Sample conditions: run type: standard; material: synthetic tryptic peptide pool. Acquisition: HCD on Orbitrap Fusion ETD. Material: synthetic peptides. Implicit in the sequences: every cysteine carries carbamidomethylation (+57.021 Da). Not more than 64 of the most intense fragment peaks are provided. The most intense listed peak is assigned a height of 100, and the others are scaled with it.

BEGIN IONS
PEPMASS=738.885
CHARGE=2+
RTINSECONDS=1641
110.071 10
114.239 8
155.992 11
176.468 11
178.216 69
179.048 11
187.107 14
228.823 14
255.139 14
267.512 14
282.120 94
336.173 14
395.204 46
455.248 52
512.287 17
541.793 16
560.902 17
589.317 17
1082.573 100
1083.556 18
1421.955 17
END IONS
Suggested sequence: SGHLPPGAPGKVSIC
Probability: 90%
Runners-up: -
Modified residues: only the fixed ones | Molecular formula: C64H105N19O19S | Monoisotopic mass: 1475.7555 Da | Intensity explained: 53% | Observed mass: 1475.755 Da | Peptide ends: one end was not made by the enzyme | Residues whose order the peaks leave open: S1-H3, G7-I14
Peak labels: 110.071 [immonium H]; 179.048 [y1]; 187.107 [internal VS]; 282.120 [b3]; 395.204 [b4]; 541.793 [y11^2]; 589.317 [b6]; 1082.573 [y11]